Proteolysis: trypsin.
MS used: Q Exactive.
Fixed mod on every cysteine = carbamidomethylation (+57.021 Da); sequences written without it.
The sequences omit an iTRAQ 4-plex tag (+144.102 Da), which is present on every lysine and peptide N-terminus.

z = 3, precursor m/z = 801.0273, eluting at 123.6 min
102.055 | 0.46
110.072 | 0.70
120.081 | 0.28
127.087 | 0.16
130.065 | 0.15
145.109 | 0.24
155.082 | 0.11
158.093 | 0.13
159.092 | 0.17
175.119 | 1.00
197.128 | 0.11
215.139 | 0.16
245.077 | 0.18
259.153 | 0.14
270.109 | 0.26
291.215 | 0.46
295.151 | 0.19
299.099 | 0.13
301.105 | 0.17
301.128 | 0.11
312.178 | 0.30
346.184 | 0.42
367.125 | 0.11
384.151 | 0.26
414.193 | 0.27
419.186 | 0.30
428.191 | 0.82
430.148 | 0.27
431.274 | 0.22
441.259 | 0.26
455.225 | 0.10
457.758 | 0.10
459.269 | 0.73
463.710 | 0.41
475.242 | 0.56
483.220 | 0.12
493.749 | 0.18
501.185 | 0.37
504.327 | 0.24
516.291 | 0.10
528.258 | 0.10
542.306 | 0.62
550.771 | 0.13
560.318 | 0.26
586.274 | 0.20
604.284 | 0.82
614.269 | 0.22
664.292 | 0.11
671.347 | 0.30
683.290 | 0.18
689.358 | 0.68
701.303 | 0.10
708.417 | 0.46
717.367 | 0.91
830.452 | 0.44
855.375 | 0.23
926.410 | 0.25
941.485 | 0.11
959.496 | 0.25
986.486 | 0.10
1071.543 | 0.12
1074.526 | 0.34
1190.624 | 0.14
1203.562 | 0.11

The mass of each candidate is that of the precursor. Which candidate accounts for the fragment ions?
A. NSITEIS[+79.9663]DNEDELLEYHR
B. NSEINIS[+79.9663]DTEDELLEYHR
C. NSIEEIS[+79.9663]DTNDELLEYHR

Candidate A, NSITEIS[+79.9663]DNEDELLEYHR. Ion matches (b and y): 14 for A, 11 for B and 11 for C.

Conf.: near certain
Peak labels:
mz,ion
175.119,y1
312.178,y2
475.242,y3
604.284,y4
717.367,y5
830.452,y6
959.496,y7
1074.526,y8
1203.562,y9
259.153,b1
346.184,b2
459.269,b3
560.318,b4
689.358,b5
158.093,y1-NH3
295.151,y2-NH3
586.274,y4-H2O
941.485,y7-H2O
441.259,b3-H2O
542.306,b4-H2O
671.347,b5-H2O
986.486,b8-H3PO4
431.274,a3
197.128,internal-IT-H2O
215.139,internal-IT
245.077,internal-ED
301.128,internal-YH
102.055,immonium E
110.072,immonium H
145.109,whole tag